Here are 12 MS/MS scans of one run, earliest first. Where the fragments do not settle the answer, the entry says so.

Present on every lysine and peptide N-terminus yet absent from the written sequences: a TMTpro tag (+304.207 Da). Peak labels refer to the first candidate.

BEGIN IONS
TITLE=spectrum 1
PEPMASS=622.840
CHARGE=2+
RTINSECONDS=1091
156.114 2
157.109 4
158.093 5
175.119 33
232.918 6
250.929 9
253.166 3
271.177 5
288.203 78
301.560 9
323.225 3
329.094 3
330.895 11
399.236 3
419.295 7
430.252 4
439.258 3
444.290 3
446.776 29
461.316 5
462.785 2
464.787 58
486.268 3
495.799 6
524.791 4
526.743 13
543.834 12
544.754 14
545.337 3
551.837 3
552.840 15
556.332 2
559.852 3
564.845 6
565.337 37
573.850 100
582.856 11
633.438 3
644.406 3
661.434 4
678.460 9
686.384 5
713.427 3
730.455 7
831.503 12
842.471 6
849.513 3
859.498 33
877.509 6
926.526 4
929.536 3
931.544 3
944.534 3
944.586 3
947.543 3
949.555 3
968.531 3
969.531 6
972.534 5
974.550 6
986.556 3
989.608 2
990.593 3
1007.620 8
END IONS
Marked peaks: y_1+ at 175.12; y_2+ at 288.20; b_1+ at 461.32; b_3+ at 661.43; y_1-H2O+ at 157.11; y_1-NH3+ at 158.09; y_2-NH3+ at 271.18; y_3-H2O+ at 399.24; y_4-H3PO4+ at 486.27; y_6-H3PO4+ at 686.38; b_2-NH3+ at 545.34; b_3-NH3+ at 644.41; b_4-H3PO4+ at 730.46; b_5-H3PO4+ at 859.50; b_5-H3PO4++ at 430.25; a_3+ at 633.44; p-H3PO4++ at 573.85
Best match: RTVS(ph)EIR [99%]
Matched intensity: 45%; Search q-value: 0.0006

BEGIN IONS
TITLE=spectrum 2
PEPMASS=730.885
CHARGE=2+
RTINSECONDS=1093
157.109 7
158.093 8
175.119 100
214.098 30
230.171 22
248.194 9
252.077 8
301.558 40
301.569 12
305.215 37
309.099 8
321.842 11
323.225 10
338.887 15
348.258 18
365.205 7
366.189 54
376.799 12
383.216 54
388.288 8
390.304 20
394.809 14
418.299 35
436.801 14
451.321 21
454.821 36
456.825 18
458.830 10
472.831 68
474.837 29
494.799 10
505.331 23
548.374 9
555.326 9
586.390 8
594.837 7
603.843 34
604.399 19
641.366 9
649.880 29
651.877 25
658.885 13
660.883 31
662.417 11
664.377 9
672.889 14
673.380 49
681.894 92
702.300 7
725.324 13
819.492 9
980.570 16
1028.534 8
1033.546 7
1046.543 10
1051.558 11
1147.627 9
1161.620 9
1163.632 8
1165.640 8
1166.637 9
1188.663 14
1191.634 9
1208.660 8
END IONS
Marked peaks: y_1+ at 175.12; b_1+ at 418.30; b_2+ at 505.33; b_3+ at 604.40; b_5+ at 819.49; y_1-H2O+ at 157.11; y_1-NH3+ at 158.09; b_3-H2O+ at 586.39; b_9-H3PO4+ at 1188.66; b_9-H3PO4++ at 594.84; a_1+ at 390.30; p-H3PO4++ at 681.89; tag ion at 305.22
Best match: LSVQSSGS(ph)RR [60%]; or LSVQSS(ph)GSRR [35%]
Too few site-determining ions to place the modification firmly.

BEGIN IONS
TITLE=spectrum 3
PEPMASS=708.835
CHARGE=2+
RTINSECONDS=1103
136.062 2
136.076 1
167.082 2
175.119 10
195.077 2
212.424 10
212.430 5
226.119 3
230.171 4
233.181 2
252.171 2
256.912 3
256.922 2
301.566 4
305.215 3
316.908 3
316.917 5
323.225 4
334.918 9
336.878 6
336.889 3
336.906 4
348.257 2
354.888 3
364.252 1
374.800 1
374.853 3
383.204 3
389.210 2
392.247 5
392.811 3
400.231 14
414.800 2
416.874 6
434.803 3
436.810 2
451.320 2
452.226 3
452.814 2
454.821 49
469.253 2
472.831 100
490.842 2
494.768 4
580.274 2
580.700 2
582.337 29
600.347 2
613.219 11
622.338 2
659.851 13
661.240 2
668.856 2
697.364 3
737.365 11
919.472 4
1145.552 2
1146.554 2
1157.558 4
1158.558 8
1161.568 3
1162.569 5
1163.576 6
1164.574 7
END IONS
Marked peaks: y_1+ at 175.12; y_3+ at 400.23; b_1+ at 392.25; b_3+ at 622.34; b_4+ at 737.37; y_3-NH3+ at 383.20; y_4-H3PO4+ at 469.25; y_5-H3PO4+ at 582.34; y_6-H3PO4+ at 697.36; b_6-H3PO4+ at 919.47; a_1+ at 364.25; p-H3PO4++ at 659.85; tag ion at 305.22
Best match: STEDLS(ph)PQR [90%]
Matched intensity: 24%; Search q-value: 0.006

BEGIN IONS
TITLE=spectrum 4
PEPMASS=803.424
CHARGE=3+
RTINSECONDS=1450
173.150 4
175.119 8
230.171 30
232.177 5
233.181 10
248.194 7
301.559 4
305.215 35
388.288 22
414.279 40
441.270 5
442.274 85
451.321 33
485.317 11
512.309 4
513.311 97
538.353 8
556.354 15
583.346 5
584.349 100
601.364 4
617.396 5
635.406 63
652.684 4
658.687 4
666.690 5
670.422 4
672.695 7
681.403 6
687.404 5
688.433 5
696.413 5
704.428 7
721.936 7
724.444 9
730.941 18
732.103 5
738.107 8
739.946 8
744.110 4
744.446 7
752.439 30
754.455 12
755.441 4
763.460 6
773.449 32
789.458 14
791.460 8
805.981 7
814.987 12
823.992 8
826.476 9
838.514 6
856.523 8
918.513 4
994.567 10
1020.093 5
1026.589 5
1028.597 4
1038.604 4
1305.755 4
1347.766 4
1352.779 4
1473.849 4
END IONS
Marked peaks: y_1+ at 451.32; y_2+ at 538.35; y_3+ at 635.41; b_1+ at 442.27; b_2+ at 513.31; b_3+ at 584.35; b_4+ at 681.40; b_5+ at 752.44; y_3-H2O+ at 617.40; y_4-H3PO4+ at 704.43; y_5-H3PO4+ at 791.46; b_7-H3PO4+ at 918.51; a_1+ at 414.28; a_2+ at 485.32; a_3+ at 556.35; a_5+ at 724.44; tag ion at 305.22
Best match: HAAPAPS(ph)AKSS(ph)PSK [90%]; or HAAPAPS(ph)AKS(ph)SPSK [5%]
Too few site-determining ions to place the modification firmly.
Matched intensity: 60%

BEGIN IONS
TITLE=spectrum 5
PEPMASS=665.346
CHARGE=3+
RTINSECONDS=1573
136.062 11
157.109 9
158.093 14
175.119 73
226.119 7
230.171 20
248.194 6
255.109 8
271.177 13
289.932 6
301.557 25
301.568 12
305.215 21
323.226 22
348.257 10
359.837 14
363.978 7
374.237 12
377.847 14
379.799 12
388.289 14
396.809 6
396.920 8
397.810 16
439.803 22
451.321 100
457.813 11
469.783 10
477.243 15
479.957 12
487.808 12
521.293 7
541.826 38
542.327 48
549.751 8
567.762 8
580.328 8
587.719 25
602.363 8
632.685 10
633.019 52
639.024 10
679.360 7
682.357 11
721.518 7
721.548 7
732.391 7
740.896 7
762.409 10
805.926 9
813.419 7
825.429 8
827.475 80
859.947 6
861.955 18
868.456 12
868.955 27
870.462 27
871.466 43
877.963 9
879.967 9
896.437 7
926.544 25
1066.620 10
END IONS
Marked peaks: y_1+ at 175.12; y_5+ at 602.36; y_7+ at 827.48; y_8+ at 926.54; y_9++ at 541.83; y_1-H2O+ at 157.11; y_1-NH3+ at 158.09; y_2-NH3+ at 271.18; b_11-H3PO4++ at 740.90; p-H3PO4+++ at 632.69; tag ion at 305.22; y_9++ iso1 at 542.33
Best match: S(ph)TSHDRVPQSVQIR [70%]; or STS(ph)HDRVPQSVQIR [15%]; or ST(ph)SHDRVPQSVQIR [10%]
Too few site-determining ions to place the modification firmly.

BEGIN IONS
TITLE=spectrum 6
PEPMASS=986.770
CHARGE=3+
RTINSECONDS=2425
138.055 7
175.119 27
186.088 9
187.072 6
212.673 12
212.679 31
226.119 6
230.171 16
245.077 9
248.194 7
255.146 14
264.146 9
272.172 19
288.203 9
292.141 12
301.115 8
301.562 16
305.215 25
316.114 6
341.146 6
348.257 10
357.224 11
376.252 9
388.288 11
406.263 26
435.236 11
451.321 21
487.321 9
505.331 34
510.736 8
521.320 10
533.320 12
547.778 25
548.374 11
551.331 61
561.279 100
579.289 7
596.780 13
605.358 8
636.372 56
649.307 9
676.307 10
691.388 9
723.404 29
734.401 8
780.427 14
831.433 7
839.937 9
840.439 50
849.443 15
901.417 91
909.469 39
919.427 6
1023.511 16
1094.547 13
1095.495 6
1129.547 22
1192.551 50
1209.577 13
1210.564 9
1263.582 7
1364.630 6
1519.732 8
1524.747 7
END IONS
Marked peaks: y_1+ at 175.12; y_2+ at 272.17; y_3+ at 435.24; b_1+ at 406.26; b_2+ at 505.33; b_3+ at 636.37; b_4+ at 723.40; b_5+ at 780.43; b_6+ at 909.47; b_7+ at 1023.51; b_8+ at 1094.55; b_9+ at 1209.58; y_2-NH3+ at 255.15; y_5-H3PO4+ at 561.28; y_6-H3PO4+ at 676.31; y_8-H3PO4+ at 901.42; y_10-H3PO4+ at 1095.50; y_11-H3PO4++ at 596.78; y_12-H3PO4+ at 1263.58; y_13-H3PO4+ at 1364.63; b_2-H2O+ at 487.32; b_9-NH3+ at 1192.55; internal-NA at 186.09; internal-GE at 187.07; internal-PQ at 226.12; internal-DE at 245.08; internal-PGH at 292.14; internal-GEN at 301.12; internal-ADE at 316.11; internal-PQD at 341.15; tag ion at 305.22
Best match: TVMSGENADEASTAPGHPQDGS(ph)YPR [99%]
Matched intensity: 60%

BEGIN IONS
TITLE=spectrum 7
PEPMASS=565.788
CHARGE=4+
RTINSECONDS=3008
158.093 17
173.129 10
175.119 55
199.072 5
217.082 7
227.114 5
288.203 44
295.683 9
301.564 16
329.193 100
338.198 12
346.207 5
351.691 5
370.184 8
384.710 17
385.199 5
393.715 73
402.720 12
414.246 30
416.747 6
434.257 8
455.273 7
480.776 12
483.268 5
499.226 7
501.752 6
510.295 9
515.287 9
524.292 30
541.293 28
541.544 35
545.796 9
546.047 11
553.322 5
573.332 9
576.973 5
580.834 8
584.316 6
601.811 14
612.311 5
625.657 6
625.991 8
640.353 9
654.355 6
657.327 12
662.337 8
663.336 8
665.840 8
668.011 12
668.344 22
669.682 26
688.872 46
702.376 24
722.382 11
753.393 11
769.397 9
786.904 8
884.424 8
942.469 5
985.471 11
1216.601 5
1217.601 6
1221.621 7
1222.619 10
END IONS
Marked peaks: y_1+ at 175.12; y_2+ at 288.20; b_1+ at 434.26; b_2++ at 295.68; b_4++ at 416.75; b_5++ at 480.78; b_6++ at 524.29; b_7++ at 580.83; b_9++ at 688.87; b_10++ at 753.39; y_1-NH3+ at 158.09; y_4-H3PO4+ at 414.25; y_6-H3PO4++ at 329.19; y_7-H3PO4++ at 393.72; y_9-H3PO4++ at 501.75; y_11-H3PO4++ at 601.81; y_12-H3PO4++ at 665.84; y_13-H3PO4++ at 722.38; y_14-H3PO4++ at 786.90; b_2-NH3+ at 573.33; b_3-NH3+ at 702.38; b_3-NH3++ at 351.69; b_6-H2O++ at 515.29; p-H3PO4++++ at 541.29; internal-TD-H2O at 199.07; internal-TD at 217.08; p-H3PO4++++ iso1 at 541.54
Best match: EREIQSITDESRGS(ph)IR [95%]
Matched intensity: 65%

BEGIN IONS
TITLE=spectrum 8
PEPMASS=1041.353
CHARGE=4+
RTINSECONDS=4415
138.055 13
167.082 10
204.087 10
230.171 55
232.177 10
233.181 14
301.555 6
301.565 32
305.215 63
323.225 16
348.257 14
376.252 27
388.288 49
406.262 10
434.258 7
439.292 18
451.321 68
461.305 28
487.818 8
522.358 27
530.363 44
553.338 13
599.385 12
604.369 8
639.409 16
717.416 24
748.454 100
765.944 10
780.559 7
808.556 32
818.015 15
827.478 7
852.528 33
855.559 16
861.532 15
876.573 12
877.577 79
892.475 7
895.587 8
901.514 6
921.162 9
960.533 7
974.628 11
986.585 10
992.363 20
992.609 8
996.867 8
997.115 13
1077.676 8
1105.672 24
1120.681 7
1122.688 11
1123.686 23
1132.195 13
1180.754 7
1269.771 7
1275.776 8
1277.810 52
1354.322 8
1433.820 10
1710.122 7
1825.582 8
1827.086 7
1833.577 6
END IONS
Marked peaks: y_1+ at 451.32; y_2+ at 522.36; y_4+ at 748.45; y_5+ at 1180.75; y_6+ at 1277.81; y_6++ at 639.41; y_7+ at 1710.12; y_7++ at 855.56; y_12++ at 1132.20; b_1+ at 376.25; b_2+ at 808.56; y_12-NH3++ at 1123.69; b_3-H3PO4+ at 877.58; b_3-H3PO4++ at 439.29; b_4-H3PO4+ at 974.63; b_4-H3PO4++ at 487.82; b_5-H3PO4+ at 1105.67; b_5-H3PO4++ at 553.34; b_7-H3PO4++ at 818.02; b_8-H3PO4++ at 901.51; a_1+ at 348.26; a_2+ at 780.56; internal-PK at 530.36; internal-PVEEVK at 986.59; tag ion at 305.22
Best match: AKS(ph)PMPKS(ph)PVEEVKPKPEAK [99%]
Matched intensity: 56%; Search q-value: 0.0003

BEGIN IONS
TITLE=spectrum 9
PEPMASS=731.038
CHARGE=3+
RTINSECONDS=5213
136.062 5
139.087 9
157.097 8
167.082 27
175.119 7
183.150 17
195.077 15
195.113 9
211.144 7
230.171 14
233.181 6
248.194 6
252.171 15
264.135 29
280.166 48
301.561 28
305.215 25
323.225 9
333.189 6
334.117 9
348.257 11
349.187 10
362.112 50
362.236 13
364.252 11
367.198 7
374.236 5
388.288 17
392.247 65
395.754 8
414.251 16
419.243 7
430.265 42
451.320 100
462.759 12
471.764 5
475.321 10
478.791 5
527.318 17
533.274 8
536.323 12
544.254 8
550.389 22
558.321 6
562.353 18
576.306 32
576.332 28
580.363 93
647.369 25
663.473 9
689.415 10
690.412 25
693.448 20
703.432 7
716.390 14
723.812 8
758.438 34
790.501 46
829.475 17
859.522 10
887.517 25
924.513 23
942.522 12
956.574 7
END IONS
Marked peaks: y_1+ at 451.32; y_2+ at 580.36; y_3+ at 693.45; y_4+ at 790.50; y_4++ at 395.75; y_7++ at 576.31; b_1+ at 392.25; b_3+ at 576.33; b_4+ at 689.42; y_2-H2O+ at 562.35; y_5-H3PO4+ at 859.52; y_5-H3PO4++ at 430.27; y_6-H3PO4+ at 956.57; y_6-H3PO4++ at 478.79; y_7-H3PO4++ at 527.32; b_3-H2O+ at 558.32; b_5-H3PO4+ at 758.44; b_7-H3PO4+ at 942.52; a_1+ at 364.25; internal-PI-CO at 183.15; internal-PP at 195.11; internal-PI at 211.14; internal-PPS(ph) at 362.11; tag ion at 305.22
Best match: SPSLS(ph)PSPPS(ph)PIEK [90%]; or SPSLSPS(ph)PPS(ph)PIEK [10%]
Too few site-determining ions to place the modification firmly.
Matched intensity: 55%

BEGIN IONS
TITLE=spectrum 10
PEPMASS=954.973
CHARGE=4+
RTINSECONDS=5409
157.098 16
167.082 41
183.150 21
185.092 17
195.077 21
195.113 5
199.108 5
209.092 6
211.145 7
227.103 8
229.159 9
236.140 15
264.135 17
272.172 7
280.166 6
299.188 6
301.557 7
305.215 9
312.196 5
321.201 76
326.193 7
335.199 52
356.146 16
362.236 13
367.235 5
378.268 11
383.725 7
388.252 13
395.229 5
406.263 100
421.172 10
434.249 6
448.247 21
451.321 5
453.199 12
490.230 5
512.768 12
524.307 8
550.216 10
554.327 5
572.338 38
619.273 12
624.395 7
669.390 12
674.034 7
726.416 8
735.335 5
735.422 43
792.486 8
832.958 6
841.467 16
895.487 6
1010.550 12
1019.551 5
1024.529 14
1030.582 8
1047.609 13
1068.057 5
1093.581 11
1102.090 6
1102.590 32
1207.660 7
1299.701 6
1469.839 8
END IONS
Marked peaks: y_2+ at 272.17; y_5+ at 624.40; y_7+ at 792.49; y_10+ at 1047.61; y_10++ at 524.31; y_14+ at 1469.84; y_14++ at 735.42; b_1+ at 406.26; y_10-NH3+ at 1030.58; y_14-H2O++ at 726.42; y_20-NH3++ at 1010.55; y_22-H3PO4++ at 1102.09; b_3-H3PO4+ at 572.34; b_4-H3PO4+ at 669.39; b_6-H3PO4+ at 895.49; b_7-H3PO4+ at 1024.53; a_1+ at 378.27; internal-PEE at 356.15; internal-PSPL at 395.23; internal-PPEE at 453.20; tag ion at 305.22
Best match: TPS(ph)PPEEPSPLPS(ph)PTASPNHTLAPASPAPVRPR [40%]; or TPS(ph)PPEEPSPLPSPTAS(ph)PNHTLAPASPAPVRPR [30%]; or TPS(ph)PPEEPS(ph)PLPSPTASPNHTLAPASPAPVRPR [15%]; or TPS(ph)PPEEPSPLPSPT(ph)ASPNHTLAPASPAPVRPR [5%]
Too few site-determining ions to place the modification firmly.

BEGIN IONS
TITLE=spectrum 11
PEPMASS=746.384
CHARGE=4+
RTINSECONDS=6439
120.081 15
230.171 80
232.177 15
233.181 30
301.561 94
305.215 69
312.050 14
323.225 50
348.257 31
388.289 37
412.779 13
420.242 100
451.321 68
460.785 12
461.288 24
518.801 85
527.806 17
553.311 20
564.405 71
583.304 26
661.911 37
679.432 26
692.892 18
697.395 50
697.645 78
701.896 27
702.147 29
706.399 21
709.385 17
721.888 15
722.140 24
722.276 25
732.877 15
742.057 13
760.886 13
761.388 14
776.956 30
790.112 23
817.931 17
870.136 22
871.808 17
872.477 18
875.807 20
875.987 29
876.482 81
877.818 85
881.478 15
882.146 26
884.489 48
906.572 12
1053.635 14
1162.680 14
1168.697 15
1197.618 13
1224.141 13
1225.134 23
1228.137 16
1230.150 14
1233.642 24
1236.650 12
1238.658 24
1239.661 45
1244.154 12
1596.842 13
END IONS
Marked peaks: y_1+ at 451.32; y_2+ at 564.41; y_3+ at 679.43; y_5+ at 906.57; y_6+ at 1053.64; y_9++ at 661.91; y_11++ at 776.96; b_1+ at 420.24; y_13-H3PO4++ at 875.99; b_3-H3PO4++ at 461.29; b_4-H3PO4++ at 518.80; p-H3PO4++++ at 721.89; imm F at 120.08; tag ion at 305.22; p-H3PO4++++ iso1 at 722.14
Best match: DKS(ph)DS(ph)ETEGLVFARDLK [90%]; or DKS(ph)DSET(ph)EGLVFARDLK [10%]
Too few site-determining ions to place the modification firmly.
Matched intensity: 31%; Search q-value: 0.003

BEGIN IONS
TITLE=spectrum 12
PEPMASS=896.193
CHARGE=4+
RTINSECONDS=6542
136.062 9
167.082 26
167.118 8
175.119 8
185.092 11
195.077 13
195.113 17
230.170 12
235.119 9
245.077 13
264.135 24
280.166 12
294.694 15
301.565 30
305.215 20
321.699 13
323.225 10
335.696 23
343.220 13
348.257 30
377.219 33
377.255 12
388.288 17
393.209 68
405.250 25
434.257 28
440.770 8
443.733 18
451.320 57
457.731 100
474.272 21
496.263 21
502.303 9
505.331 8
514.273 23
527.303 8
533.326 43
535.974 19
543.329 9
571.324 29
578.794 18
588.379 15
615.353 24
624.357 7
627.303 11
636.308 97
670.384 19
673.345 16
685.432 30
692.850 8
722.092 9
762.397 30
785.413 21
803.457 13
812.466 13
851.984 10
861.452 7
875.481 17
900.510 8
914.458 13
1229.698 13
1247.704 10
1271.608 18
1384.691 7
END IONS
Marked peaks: y_1+ at 451.32; y_2+ at 588.38; y_2++ at 294.69; y_3+ at 685.43; y_3++ at 343.22; y_9++ at 673.35; b_1+ at 434.26; b_2+ at 533.33; b_3+ at 670.38; b_3++ at 335.70; b_4+ at 785.41; b_4++ at 393.21; b_5+ at 914.46; b_5++ at 457.73; b_6++ at 514.27; b_7++ at 578.79; b_8+ at 1271.61; b_8++ at 636.31; b_9+ at 1384.69; b_9++ at 692.85; y_7-H3PO4++ at 527.30; y_9-H3PO4+ at 1247.70; y_9-H3PO4++ at 624.36; y_13-H3PO4++ at 861.45; b_8-H2O++ at 627.30; a_2+ at 505.33; internal-PS-H2O at 167.08; internal-PP-CO at 167.12; internal-PS at 185.09; internal-PP at 195.11; internal-PH at 235.12; internal-DE at 245.08; internal-PPPL at 405.25; internal-PPPPL at 502.30; tag ion at 305.22
Best match: EVHDELEDLPSPPPPLS(ph)PPPTTS(ph)PHK [60%]; or EVHDELEDLPSPPPPLS(ph)PPPT(ph)TSPHK [20%]; or EVHDELEDLPSPPPPLS(ph)PPPTT(ph)SPHK [15%]
Too few site-determining ions to place the modification firmly.

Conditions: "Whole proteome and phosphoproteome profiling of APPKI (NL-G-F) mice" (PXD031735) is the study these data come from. The sample analysed here came from Mus musculus. The sample: material: brain. The peptides come from proteins digested with trypsin. Instrument: Q Exactive HF; fragmentation: HCD.